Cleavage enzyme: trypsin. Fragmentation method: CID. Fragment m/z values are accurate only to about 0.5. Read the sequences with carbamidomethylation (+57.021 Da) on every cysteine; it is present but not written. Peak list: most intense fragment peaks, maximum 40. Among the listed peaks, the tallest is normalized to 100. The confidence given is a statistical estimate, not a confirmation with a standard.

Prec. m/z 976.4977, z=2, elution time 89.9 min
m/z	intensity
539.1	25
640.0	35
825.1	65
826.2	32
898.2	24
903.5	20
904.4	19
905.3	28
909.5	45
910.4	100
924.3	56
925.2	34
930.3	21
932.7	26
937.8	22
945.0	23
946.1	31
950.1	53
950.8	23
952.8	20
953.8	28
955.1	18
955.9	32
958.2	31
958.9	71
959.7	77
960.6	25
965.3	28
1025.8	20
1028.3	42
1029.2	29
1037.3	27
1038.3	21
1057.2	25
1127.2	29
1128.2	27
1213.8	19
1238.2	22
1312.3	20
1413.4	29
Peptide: TEEELIEAIVNATTGAYK
Conf.: good, 90%
Modifications: none; Calculated mass: 1950.9786 Da; Precursor mass error: +1.1 ppm; Matched intensity: 34%; Bonds covered: 5 of 17; Measured neutral mass: 1950.981 Da; Order not fixed by the main ion series: T1-A8, N11-A12, T14-K18
Peak assignments: y8 825.1, y9 924.3, b9 1028.3, y6 640.0, y9 13C 925.2, y8 13C 826.2, b13 1413.4, b10 1127.2, b9 13C 1029.2, y10 1037.3, y5 539.1, y10 13C 1038.3, b12 1312.3